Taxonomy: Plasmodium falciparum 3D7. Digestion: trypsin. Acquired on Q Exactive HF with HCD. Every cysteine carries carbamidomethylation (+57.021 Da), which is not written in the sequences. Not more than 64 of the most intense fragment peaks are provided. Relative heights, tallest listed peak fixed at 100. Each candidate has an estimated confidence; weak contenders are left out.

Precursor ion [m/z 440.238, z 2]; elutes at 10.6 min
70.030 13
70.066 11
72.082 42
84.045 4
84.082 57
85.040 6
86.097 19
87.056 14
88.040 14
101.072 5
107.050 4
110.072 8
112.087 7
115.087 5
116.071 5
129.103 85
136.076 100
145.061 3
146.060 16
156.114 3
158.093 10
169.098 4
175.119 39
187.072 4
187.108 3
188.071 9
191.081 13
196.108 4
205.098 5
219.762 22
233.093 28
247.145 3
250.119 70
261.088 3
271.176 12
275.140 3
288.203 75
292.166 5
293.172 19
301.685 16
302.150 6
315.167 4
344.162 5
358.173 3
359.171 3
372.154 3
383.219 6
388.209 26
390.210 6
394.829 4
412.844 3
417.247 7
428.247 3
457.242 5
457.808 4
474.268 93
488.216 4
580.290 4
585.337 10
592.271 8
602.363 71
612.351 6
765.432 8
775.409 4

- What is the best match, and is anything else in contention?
  - NYKGEIR (99%)

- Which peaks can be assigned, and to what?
  immonium E-H2O = 84.045, immonium K-NH3 = 84.082, immonium L/I = 86.097, a1+ = 87.056, immonium R-NH3 = 112.087, immonium Y = 136.076, y1-NH3+ = 158.093, y1+ = 175.119, int GE = 187.072, a2+ = 250.119, b2-NH3+ = 261.088, y2-NH3+ = 271.176, y2+ = 288.203, int YK = 292.166, y5-NH3++ = 293.172, y5++ = 301.685, int KGE = 315.167, y6++ = 383.219, y3+ = 417.247, y4-NH3+ = 457.242, y4+ = 474.268, y5-NH3+ = 585.337, b5+ = 592.271, y5+ = 602.363, y6+ = 765.432

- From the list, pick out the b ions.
  b5.

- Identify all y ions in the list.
  y1, y2, y3, y4, y5 and y6.

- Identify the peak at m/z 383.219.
  What appears at m/z 383.219 is y6++, namely the last 6 residues (YKGEIR), charge 2+.